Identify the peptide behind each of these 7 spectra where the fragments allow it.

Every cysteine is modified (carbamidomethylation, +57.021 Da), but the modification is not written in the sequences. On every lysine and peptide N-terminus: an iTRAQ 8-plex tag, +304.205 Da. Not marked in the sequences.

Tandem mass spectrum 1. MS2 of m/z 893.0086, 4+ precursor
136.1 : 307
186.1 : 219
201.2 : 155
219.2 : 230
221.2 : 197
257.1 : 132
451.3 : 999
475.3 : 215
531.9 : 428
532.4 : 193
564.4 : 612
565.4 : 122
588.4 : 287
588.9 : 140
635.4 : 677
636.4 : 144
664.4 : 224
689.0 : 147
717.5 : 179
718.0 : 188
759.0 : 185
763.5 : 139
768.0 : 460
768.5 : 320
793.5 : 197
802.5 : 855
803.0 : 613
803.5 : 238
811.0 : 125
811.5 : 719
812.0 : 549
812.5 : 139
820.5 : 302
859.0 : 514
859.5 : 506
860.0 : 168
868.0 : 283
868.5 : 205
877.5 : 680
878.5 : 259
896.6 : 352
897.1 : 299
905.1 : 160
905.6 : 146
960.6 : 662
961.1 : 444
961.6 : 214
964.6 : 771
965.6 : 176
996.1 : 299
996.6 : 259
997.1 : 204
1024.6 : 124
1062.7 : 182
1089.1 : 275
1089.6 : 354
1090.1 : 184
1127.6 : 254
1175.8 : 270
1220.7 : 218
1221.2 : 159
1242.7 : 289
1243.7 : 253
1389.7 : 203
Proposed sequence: KWFGS[Phospho]LLGAQKLAQTGSS[Phospho]ALK at M+1 (confidence 40%); else KWFGSLLGAQKLAQTGS[Phospho]S[Phospho]ALK at M+1 (confidence 20%); else KWFGS[Phospho]LLGAQKLAQTGS[Phospho]SALK at M+1 (confidence 15%); else KWFGSLLGAQKLAQT[Phospho]GSS[Phospho]ALK at M+1 (confidence 10%); else another sequence or form (confidence 15%)
The peaks do not settle the modification site.
Labelled peaks, assuming the first: {"451.3": "y1", "802.5": "y4", "635.4": "y3", "960.6": "y12++", "564.4": "y2", "896.6": "y11++", "996.1": "y13++", "588.4": "y8++", "1175.8": "y8", "1127.6": "b4", "475.3": "y7-H3PO4++", "868.5": "precursor-H3PO4++++", "1389.7": "b6-H2O", "759.0": "y16+++", "1221.2": "y17++", "905.6": "b2-H2O", "636.4": "y3 13C", "1024.6": "y14++", "565.4": "y2 13C"}

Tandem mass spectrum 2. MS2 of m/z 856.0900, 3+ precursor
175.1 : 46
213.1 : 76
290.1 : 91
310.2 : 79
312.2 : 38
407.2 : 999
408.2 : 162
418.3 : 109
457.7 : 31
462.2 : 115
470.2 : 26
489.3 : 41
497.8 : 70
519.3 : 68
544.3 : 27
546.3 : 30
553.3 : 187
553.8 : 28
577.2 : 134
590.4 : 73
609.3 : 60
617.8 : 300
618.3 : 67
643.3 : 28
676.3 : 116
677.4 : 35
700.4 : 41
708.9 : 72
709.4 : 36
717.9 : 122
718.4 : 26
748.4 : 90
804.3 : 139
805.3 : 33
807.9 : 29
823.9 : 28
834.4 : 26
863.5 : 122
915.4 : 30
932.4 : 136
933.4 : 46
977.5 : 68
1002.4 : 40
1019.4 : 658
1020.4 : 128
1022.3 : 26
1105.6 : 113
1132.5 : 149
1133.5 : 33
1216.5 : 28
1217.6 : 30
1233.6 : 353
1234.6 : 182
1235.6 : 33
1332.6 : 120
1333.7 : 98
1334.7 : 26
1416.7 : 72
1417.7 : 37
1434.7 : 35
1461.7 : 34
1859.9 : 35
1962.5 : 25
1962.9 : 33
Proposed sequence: ASRKLSESS[Phospho]PS[Phospho]EARHR (confidence 30%); else ASRKLS[Phospho]ESSPS[Phospho]EARHR (confidence 25%); else ASRKLS[Phospho]ESS[Phospho]PSEARHR (confidence 15%); else ASRKLSES[Phospho]SPS[Phospho]EARHR (confidence 10%); else another sequence or form (confidence 20%)
The peaks do not settle the modification site.
Labelled peaks, assuming the first: {"1233.6": "b6-H2O", "1234.6": "b6-H2O 13C", "932.4": "y7", "462.2": "y11-H2O+++", "310.2": "b3++", "609.3": "y10-H3PO4++", "933.4": "y7 13C", "175.1": "y1", "312.2": "y2", "709.4": "y12-H3PO4++", "915.4": "y7-NH3", "1217.6": "y10-H3PO4", "834.4": "y7-H3PO4"}

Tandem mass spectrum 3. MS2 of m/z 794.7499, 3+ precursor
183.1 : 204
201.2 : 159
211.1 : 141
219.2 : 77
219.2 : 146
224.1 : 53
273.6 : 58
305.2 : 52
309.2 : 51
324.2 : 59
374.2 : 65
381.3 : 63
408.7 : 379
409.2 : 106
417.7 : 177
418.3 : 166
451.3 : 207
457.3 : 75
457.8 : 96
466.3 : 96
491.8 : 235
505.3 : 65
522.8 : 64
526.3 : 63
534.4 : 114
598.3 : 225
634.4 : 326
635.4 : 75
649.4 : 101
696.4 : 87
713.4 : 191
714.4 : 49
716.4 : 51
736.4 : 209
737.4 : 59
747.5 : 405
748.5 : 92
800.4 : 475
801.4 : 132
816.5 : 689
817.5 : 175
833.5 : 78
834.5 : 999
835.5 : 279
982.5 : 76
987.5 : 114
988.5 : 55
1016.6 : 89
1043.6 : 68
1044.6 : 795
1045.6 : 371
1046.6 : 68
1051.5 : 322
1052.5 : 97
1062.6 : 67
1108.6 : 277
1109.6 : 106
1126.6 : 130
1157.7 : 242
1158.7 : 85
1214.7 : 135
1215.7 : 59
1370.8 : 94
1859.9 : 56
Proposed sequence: KPPPS[Phospho]HFS[Phospho]TPSK (confidence 70%); else KPPPSHFS[Phospho]T[Phospho]PSK (confidence 10%); else KPPPSHFS[Phospho]TPS[Phospho]K (confidence 10%)
The peaks do not settle the modification site.
Labelled peaks, assuming the first: {"834.5": "b2", "816.5": "b2-H2O", "835.5": "b2 13C", "598.3": "b5++", "736.4": "y4", "451.3": "y1", "417.7": "b2++", "817.5": "b2-H2O 13C", "466.3": "b3++"}

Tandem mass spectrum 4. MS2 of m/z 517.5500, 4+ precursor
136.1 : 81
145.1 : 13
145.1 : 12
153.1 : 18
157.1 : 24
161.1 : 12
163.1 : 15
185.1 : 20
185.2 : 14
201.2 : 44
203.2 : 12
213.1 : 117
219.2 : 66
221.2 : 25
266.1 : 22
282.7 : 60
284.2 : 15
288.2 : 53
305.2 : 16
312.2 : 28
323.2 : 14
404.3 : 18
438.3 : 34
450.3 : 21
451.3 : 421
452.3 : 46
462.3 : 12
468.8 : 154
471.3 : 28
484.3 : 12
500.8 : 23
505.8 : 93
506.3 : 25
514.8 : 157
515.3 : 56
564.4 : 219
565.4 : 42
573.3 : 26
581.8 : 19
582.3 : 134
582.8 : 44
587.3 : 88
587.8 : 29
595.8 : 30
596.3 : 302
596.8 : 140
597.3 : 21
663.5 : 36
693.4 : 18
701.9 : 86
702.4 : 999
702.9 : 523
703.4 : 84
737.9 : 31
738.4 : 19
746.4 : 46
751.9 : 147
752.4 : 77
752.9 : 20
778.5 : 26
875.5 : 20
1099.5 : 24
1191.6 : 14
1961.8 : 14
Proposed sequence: KS[Phospho]QVLCPNK at M+1 (confidence 65%); else KS[Phospho]QVLCPN[Deamidated]K (confidence 10%); else another sequence or form (confidence 25%)
The extra dalton could be deamidation or an isotope peak.
Labelled peaks, assuming the first: {"702.4": "b7-H3PO4++", "702.9": "b6++", "451.3": "y1", "751.9": "b7++", "582.3": "y7++", "452.3": "y1 13C"}

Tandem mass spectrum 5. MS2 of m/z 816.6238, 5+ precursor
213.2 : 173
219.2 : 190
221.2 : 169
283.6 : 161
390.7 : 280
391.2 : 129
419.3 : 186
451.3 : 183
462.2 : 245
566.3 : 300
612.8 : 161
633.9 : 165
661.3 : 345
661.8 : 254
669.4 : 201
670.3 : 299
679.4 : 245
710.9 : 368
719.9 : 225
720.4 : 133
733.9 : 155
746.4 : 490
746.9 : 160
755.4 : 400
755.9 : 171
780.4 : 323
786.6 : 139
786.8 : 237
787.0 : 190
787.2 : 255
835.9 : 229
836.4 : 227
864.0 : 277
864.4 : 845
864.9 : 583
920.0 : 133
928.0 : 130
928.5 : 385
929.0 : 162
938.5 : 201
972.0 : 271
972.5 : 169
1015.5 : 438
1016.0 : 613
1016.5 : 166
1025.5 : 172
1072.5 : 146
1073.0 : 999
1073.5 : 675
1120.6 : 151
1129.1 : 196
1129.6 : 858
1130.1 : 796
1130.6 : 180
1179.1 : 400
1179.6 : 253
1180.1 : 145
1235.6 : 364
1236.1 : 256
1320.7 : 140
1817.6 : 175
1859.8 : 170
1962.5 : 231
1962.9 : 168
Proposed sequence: unknown

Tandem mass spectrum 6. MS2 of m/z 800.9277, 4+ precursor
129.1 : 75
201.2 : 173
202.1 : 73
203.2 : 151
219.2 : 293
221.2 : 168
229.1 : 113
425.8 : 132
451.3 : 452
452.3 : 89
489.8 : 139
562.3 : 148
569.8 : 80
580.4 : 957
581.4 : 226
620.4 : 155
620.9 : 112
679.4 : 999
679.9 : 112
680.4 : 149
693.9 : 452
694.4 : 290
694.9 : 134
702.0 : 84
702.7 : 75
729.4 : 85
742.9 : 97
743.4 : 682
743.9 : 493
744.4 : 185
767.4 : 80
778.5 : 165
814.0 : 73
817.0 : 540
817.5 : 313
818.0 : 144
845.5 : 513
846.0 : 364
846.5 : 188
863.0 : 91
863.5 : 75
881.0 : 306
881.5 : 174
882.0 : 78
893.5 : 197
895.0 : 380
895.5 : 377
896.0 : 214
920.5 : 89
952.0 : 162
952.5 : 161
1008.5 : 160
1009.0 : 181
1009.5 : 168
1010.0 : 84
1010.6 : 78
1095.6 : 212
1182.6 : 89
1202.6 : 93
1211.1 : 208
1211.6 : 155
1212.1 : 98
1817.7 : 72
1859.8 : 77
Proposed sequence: not identified

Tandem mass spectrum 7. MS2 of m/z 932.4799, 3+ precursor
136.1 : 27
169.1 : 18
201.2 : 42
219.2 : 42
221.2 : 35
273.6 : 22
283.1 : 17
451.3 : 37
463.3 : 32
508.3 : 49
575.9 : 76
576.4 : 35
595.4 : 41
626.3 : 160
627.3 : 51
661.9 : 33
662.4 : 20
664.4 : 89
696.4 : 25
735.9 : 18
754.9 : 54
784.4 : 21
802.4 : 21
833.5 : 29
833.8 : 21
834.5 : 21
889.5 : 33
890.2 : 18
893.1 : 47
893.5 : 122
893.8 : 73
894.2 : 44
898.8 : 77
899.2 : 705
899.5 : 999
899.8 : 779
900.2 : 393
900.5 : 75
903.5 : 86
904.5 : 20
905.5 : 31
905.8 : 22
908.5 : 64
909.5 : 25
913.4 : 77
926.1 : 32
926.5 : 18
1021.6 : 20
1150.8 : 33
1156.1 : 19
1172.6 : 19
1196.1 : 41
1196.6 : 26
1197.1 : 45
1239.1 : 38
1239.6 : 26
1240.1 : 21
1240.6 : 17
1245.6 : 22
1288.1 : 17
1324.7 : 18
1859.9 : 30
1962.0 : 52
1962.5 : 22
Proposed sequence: PKVGS[Phospho]DHVDHHESSSGK (confidence 75%); else PKVGSDHVDHHESS[Phospho]SGK (confidence 15%); else PKVGSDHVDHHES[Phospho]SSGK (confidence 10%)
The peaks do not settle the modification site.
Labelled peaks, assuming the first: {"899.5": "precursor-H3PO4+++", "664.4": "y4-H2O", "903.5": "y13++", "754.9": "b8++", "1962.0": "y15", "508.3": "y2", "595.4": "y3", "451.3": "y1", "463.3": "y10+++", "905.8": "a3", "1172.6": "y8"}

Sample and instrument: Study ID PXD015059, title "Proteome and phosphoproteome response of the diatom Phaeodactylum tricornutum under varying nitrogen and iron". Organism(s): Phaeodactylum tricornutum. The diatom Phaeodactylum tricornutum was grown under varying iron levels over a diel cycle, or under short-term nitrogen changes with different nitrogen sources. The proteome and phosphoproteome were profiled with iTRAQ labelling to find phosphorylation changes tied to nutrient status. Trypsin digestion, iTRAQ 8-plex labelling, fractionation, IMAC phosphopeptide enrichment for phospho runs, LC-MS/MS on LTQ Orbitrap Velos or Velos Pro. Spectra from LTQ Orbitrap Velos. MS2 resolution: low (0.5 m/z tolerance).